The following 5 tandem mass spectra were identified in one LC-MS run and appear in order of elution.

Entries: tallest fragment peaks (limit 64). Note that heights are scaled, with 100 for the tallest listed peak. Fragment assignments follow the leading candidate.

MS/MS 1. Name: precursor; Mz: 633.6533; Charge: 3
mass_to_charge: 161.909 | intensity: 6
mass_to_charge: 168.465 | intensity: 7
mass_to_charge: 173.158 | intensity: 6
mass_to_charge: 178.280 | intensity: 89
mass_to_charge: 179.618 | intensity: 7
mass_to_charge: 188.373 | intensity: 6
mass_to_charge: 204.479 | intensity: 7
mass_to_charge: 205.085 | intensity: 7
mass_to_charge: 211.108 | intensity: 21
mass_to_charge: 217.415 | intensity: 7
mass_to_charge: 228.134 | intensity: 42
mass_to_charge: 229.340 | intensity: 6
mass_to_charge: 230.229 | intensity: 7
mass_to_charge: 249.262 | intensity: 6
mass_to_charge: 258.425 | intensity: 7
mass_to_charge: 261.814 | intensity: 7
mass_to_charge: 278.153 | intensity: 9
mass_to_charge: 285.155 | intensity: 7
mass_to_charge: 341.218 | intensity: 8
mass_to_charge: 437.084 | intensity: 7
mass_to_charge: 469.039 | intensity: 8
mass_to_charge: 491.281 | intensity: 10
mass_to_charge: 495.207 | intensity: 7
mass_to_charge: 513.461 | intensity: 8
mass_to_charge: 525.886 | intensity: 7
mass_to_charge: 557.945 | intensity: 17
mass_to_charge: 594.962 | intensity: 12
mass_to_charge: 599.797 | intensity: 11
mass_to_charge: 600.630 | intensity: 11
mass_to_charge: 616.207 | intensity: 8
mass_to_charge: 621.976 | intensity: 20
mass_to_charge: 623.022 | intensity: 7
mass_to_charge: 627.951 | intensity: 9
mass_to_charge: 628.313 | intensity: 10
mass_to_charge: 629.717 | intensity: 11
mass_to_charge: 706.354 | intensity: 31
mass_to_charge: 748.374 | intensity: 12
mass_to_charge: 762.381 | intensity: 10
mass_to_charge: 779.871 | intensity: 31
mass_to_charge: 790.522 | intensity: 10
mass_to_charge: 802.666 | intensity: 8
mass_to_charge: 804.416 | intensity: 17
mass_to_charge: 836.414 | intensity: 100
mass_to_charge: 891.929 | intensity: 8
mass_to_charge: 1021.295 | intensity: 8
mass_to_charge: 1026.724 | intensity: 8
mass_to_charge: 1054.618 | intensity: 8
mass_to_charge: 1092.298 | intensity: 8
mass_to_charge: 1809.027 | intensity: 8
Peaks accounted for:
* 278.153 = y2
* 762.381 = y7
* 599.797 = y11²⁺
* 706.354 = y14²⁺
* 779.871 = y15²⁺
* 836.414 = y16²⁺
* 557.945 = y16³⁺
* 600.630 = y17³⁺
* 228.134 = b2
* 341.218 = b3
* 804.416 = y16-CH4SO²⁺
* 891.929 = y17-NH3²⁺
* 211.108 = b2-NH3
* 285.155 = internal-GNI
Ranking:
  VQLM(ox)GGVALHDGNIAEMK: highly likely
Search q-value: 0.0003; From protein: Protein translocase subunit SecA (secA, P28366); Organism: Bacillus subtilis

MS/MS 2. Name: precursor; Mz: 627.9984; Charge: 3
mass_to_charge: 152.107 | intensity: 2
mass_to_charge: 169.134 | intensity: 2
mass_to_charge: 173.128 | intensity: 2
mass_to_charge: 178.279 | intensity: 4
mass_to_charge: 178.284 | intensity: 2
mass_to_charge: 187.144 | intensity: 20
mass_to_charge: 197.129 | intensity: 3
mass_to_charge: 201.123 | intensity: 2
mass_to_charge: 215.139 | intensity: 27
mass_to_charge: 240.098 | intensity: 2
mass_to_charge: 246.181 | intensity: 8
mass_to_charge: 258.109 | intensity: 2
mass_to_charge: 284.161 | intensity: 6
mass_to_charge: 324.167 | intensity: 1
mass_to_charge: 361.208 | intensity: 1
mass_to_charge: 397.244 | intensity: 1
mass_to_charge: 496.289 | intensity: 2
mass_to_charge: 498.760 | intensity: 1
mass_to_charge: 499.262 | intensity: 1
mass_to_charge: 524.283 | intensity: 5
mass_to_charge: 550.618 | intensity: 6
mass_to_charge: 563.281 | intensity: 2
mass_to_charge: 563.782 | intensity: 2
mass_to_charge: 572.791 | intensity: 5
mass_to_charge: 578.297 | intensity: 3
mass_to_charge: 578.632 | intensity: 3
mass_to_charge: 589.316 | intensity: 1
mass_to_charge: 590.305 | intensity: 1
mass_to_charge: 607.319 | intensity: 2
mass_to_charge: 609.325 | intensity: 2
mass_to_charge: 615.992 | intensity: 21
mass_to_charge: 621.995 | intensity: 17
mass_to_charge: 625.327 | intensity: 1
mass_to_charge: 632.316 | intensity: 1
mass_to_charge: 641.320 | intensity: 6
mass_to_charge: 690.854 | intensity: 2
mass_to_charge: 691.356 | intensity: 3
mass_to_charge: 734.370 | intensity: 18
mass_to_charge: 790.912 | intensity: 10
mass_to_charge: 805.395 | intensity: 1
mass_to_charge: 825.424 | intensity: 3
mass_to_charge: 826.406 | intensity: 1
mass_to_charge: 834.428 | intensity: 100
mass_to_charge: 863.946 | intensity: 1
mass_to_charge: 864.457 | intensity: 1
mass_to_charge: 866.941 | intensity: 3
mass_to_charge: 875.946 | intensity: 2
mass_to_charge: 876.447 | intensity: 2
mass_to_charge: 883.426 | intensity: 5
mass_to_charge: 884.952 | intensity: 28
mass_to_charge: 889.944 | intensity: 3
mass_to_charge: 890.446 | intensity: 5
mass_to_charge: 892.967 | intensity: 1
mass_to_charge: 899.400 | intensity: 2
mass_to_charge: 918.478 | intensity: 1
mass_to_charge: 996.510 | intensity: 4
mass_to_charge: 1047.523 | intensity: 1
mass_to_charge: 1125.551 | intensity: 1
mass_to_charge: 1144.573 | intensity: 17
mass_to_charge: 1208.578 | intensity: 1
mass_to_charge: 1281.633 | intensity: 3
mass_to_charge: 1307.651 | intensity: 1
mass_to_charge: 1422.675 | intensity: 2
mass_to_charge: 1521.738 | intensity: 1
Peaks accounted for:
* 246.181 = y2
* 361.208 = y3
* 589.316 = y5
* 805.395 = y7
* 918.478 = y8
* 1047.523 = y9
* 1144.573 = y10
* 572.791 = y10²⁺
* 1281.633 = y11
* 641.320 = y11²⁺
* 690.854 = y12²⁺
* 734.370 = y13²⁺
* 790.912 = y14²⁺
* 834.428 = y15²⁺
* 884.952 = y16²⁺
* 590.305 = y16³⁺
* 215.139 = b2
* 563.782 = y10-H2O²⁺
* 632.316 = y11-H2O²⁺
* 825.424 = y15-H2O²⁺
* 875.946 = y16-H2O²⁺
* 876.447 = y16-NH3²⁺
* 197.129 = b2-H2O
* 284.161 = b3-H2O
* 397.244 = b4-H2O
* 187.144 = a2
* 621.995 = p-H2O³⁺
* 173.128 = internal-SI-CO
* 201.123 = internal-SI
* 324.167 = internal-SVH
* 691.356 = y12²⁺ M+1
Ranking:
  LTSISVHPELSEEVDVK: almost certain
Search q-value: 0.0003; From protein: Phosphoglucomutase (pgcA, P18159); Organism: Bacillus subtilis

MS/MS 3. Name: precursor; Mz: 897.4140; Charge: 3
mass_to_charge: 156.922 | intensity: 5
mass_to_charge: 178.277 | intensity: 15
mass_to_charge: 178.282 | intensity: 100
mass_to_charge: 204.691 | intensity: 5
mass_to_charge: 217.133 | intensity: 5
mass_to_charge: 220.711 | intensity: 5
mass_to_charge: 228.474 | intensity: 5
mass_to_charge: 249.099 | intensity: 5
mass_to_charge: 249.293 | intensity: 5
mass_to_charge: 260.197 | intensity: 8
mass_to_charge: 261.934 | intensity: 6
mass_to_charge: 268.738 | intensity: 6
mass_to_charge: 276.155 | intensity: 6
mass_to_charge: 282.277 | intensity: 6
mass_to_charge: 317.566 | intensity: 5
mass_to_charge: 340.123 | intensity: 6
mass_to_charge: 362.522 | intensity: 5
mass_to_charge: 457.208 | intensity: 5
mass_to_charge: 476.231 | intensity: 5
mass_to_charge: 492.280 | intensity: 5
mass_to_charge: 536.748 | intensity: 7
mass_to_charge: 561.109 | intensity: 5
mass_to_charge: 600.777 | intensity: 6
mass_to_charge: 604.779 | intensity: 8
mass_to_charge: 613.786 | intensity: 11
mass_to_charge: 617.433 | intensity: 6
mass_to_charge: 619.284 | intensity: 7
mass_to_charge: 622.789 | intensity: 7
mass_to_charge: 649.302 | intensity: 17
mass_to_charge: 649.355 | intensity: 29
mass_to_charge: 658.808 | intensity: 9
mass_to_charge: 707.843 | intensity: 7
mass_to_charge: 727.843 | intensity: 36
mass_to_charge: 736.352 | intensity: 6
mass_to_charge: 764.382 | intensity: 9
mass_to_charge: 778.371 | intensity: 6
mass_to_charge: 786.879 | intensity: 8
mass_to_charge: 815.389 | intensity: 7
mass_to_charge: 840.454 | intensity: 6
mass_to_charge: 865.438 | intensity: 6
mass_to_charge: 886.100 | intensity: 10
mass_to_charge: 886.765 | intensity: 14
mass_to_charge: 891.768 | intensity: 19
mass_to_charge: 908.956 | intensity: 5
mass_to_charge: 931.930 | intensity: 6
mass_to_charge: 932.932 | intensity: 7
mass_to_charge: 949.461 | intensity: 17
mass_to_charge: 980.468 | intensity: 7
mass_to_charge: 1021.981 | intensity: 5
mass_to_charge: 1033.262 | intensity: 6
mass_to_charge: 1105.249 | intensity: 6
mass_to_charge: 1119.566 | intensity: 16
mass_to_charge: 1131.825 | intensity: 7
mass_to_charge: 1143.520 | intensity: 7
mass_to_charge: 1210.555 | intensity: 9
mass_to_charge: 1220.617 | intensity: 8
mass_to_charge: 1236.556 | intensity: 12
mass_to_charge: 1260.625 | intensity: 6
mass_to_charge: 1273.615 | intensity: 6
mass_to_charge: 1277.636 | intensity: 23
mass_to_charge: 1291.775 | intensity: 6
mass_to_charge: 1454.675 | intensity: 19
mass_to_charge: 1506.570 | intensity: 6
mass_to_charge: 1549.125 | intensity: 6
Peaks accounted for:
* 276.155 = y2
* 865.438 = y8
* 980.468 = y9
* 1210.555 = y11
* 1454.675 = y13
* 727.843 = y13²⁺
* 1143.520 = y22²⁺
* 1236.556 = b12
Ranking:
  EM(ox)KPETAGSFAAPFTEDGFSQAVEK: highly likely
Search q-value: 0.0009; From protein: Aminodeoxychorismate synthase component 1 (pabB, P28820); Organism: Bacillus subtilis

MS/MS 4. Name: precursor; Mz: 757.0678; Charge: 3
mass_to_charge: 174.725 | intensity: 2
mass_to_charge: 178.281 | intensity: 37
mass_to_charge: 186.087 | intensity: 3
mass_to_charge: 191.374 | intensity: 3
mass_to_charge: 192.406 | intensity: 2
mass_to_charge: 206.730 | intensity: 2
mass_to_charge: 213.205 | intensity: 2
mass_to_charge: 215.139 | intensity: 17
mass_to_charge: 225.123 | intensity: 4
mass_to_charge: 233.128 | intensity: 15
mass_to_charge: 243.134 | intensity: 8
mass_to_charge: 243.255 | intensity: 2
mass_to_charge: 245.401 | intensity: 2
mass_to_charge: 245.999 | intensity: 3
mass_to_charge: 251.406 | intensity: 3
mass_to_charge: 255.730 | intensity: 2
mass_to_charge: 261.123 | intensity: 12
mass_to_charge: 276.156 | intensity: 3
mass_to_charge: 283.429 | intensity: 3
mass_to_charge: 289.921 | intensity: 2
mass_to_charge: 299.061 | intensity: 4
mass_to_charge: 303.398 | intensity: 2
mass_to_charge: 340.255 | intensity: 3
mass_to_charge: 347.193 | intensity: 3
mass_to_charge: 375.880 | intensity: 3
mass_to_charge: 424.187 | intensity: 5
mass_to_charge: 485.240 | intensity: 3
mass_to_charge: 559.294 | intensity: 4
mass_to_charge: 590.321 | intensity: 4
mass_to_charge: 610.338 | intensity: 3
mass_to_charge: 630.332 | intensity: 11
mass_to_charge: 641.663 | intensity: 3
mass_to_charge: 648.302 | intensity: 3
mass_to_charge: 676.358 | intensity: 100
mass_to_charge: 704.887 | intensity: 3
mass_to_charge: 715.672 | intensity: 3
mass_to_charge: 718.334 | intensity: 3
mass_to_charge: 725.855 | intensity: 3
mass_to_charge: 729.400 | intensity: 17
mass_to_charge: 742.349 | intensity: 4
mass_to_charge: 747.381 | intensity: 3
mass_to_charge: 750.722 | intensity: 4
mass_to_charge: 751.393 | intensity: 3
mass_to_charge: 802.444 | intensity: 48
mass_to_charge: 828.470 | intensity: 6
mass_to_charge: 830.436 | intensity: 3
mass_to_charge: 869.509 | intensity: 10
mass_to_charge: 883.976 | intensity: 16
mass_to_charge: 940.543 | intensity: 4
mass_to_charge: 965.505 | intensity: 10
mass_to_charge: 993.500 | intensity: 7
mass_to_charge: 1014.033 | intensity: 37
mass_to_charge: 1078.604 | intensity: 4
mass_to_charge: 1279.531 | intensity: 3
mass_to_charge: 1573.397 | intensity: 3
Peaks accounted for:
* 276.156 = y2
* 347.193 = y3
* 869.509 = y8
* 940.543 = y9
* 802.444 = y15²⁺
* 883.976 = y16²⁺
* 965.505 = y17²⁺
* 1014.033 = y18²⁺
* 676.358 = y18³⁺
* 243.134 = b2
* 225.123 = b2-H2O
* 485.240 = b4-H2O
* 648.302 = b5-H2O
* 215.139 = a2
* 751.393 = p-NH3³⁺
* 424.187 = internal-PYY
Ranking:
  ELPYYPLTQSHAPAIQLAEK: highly likely
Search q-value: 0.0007; From protein: Uncharacterized aminotransferase YhxA (yhxA, P33189); Organism: Bacillus subtilis

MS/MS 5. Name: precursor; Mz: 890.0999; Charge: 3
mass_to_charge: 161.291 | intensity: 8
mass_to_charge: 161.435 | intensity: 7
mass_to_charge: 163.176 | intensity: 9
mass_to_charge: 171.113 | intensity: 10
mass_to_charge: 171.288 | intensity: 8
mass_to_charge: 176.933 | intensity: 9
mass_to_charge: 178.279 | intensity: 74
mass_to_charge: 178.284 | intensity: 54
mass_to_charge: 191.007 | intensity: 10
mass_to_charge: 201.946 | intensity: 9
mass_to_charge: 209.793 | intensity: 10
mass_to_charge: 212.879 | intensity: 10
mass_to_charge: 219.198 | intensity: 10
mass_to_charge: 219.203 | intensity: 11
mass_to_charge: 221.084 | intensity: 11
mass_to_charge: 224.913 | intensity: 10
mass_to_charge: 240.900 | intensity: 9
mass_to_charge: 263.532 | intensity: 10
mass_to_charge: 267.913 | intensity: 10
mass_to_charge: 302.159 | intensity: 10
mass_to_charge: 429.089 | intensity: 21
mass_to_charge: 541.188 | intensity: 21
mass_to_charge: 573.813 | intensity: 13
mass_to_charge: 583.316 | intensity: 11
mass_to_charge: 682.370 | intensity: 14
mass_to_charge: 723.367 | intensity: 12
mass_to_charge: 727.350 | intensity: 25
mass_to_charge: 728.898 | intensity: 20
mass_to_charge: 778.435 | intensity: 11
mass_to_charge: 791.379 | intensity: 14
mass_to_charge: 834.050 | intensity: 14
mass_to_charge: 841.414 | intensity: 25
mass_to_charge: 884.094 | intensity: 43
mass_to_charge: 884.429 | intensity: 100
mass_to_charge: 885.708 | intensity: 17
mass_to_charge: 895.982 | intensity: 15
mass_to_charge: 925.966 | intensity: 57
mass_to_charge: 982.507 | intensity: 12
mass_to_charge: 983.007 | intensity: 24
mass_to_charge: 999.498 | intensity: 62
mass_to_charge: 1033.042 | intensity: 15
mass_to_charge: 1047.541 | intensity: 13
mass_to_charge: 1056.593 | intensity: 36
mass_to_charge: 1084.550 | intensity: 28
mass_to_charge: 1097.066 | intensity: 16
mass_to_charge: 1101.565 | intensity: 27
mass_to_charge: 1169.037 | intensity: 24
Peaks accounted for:
* 1047.541 = y9
* 727.350 = y13²⁺
* 791.379 = y14²⁺
* 925.966 = y17²⁺
* 999.498 = y18²⁺
* 1084.550 = y20²⁺
* 541.188 = b5-NH3
* 884.094 = p-H2O³⁺
* 884.429 = p-NH3³⁺
Ranking:
  QDEQGLFGIVQGGEYEDLRTQSAK: highly likely
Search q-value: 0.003; From protein: Queuine tRNA-ribosyltransferase (tgt, O32053); Organism: Bacillus subtilis

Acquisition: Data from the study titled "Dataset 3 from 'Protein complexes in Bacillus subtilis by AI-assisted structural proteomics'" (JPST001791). Sample source (organism): Bacillus subtilis subsp. subtilis str. 168. Conditions of this sample: strain: 168; material: cells, soluble proteome; treatment: in-cell crosslinking with DSSO; extract: crosslinked peptides enriched by cation exchange and size exclusion chromatography. The protease here was trypsin. Recorded on Orbitrap Fusion Lumos.